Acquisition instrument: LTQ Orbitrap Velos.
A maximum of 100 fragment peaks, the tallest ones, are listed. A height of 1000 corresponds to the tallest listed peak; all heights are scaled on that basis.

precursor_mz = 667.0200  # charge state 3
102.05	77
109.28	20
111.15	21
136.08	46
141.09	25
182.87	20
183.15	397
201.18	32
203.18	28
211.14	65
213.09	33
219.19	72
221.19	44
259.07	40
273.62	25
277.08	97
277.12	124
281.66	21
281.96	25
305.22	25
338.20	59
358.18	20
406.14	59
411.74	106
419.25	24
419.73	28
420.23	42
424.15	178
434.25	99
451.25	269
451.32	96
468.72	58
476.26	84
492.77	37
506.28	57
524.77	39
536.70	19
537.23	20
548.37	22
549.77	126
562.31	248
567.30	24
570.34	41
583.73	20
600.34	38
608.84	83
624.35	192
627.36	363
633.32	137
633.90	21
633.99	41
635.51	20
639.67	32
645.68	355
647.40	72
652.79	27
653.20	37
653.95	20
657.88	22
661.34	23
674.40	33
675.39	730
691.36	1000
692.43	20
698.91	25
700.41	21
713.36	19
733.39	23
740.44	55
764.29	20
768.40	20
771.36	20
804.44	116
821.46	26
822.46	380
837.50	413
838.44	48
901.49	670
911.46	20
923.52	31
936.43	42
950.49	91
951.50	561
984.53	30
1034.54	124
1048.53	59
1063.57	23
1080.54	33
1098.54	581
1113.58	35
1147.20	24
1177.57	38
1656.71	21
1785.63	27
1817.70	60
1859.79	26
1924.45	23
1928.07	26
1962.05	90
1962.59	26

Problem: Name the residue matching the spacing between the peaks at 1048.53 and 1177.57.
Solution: Observed difference: 129.04. Matching residue: glutamate (E). Residue mass: 129.04.

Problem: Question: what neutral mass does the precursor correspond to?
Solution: That works out to 1998.038 Da: (m/z − 1.00728) × 3.

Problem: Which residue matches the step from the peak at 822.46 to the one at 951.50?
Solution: The difference is 129.04, which corresponds to glutamate (E), residue mass 129.04.

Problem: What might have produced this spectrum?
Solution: [iTRAQ8plex]-EQIFEM[Oxidation]PIGGAAIM[Oxidation]R, probability 99%

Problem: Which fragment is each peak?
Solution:
102.05,imm(E)
183.15,PI-28 internal
211.14,PI internal
259.07,EM[Oxidation]-18 internal
277.08,EM[Oxidation] internal
277.12,FE internal
305.22,intact tag
358.18,M[Oxidation]PI internal
406.14,FEM[Oxidation]-18 internal
419.25,y9-64^2+
424.15,FEM[Oxidation] internal
434.25,b1
451.25,y9^2+
492.77,y10-64^2+
506.28,y4
524.77,y10^2+
537.23,IFEM[Oxidation] internal
562.31,b2
570.34,y6-64
627.36,y7-64
645.68,parent-64^3+
647.40,a3
661.34,parent-17^3+
675.39,b3
691.36,y7
740.44,y8-64
804.44,y8
822.46,b4
837.50,y9-64
901.49,y9
923.52,a5
951.50,b5
984.53,y10-64
1034.54,b6-64
1048.53,y10
1080.54,b6-18
1098.54,b6
1113.58,y11-64
1177.57,y11

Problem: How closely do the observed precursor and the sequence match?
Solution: Expected m/z 667.0147; deviation +8.0 ppm.

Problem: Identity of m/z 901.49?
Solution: The identity of the m/z 901.49 peak is y9: the last 9 residues (PIGGAAIMR), charge 1+.